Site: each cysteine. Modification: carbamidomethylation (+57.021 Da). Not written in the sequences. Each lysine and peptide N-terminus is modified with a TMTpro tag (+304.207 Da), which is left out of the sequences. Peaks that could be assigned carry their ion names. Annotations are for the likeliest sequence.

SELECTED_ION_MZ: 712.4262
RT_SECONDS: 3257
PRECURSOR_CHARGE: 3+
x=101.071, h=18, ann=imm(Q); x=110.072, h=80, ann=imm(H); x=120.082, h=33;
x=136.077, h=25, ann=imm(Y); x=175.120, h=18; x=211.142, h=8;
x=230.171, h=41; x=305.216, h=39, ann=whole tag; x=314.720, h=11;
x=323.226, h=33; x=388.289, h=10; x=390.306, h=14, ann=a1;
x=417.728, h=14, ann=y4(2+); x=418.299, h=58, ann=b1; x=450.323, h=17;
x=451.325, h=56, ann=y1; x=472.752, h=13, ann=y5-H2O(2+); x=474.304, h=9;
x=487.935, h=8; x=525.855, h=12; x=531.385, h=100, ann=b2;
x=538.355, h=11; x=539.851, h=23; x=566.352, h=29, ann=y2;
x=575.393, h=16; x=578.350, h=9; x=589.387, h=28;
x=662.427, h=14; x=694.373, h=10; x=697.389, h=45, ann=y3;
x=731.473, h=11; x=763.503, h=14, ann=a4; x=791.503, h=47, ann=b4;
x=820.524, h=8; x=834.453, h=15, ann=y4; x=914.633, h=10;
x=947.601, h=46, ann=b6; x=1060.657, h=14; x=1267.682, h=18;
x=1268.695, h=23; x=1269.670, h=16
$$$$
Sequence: LLPYVGLLQHMDK
Match probability: 99%
Molecular formula: C87[13C]14H165N19[15N]4O24S; Cleavages seen: 8 of 12; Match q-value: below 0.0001; Protein: SLIT and NTRK-like protein 5 (Slitrk5, Q810B7); Measured neutral mass: 2134.257 Da

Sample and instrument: Species: Mus musculus. Conditions of this sample: material: medial prefrontal cortex. The proteins were cleaved with trypsin. What were the spectra measured on? Orbitrap Fusion Lumos.